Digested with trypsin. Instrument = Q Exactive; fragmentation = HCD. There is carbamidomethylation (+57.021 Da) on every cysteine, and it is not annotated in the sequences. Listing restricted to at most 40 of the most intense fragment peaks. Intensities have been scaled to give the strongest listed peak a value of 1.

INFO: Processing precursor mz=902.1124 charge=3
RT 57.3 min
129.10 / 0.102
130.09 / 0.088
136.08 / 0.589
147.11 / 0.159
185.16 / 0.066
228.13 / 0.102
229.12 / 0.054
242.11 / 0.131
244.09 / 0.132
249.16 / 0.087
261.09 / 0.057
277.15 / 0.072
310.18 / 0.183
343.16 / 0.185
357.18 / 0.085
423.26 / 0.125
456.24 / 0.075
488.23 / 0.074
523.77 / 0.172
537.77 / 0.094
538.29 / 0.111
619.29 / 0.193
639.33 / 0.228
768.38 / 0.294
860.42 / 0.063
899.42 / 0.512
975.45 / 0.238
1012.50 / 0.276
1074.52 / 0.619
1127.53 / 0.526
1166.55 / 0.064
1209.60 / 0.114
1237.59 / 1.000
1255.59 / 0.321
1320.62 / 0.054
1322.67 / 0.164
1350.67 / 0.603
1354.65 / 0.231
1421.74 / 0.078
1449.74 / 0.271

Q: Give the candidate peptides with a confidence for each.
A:
1. ASTLEAMRDVYIVQDLMETDLYK | 0.99

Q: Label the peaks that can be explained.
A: y1-H2O = 129.10, y1-NH3 = 130.09, immonium Y = 136.08, y1 = 147.11, int VQ = 228.13, int DL = 229.12, b3-H2O = 242.11, int QD = 244.09, int YI-CO = 249.16, int ME = 261.09, int YI = 277.15, y2 = 310.18, int VQD = 343.16, int QDL = 357.18, y3 = 423.26, int IVQD = 456.24, b9++ = 488.23, b10++ = 537.77, y4 = 538.29, b11++ = 619.29, y5 = 639.33, y6 = 768.38, b8 = 860.42, y7 = 899.42, b9 = 975.45, y8 = 1012.50, b10 = 1074.52, y9 = 1127.53, y19++ = 1166.55, a11 = 1209.60, b11 = 1237.59, y10 = 1255.59, a12 = 1322.67, b12 = 1350.67, y11 = 1354.65, a13 = 1421.74, b13 = 1449.74

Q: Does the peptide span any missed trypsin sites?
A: 1: after R8.

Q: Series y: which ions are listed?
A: y1, y2, y3, y4, y5, y6, y7, y8, y9, y10, y11 and y19.

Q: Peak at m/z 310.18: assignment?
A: The signal at m/z 310.18 is annotated y2: the last 2 residues (YK), charge 1+.

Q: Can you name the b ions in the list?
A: b8, b9, b10, b11, b12 and b13.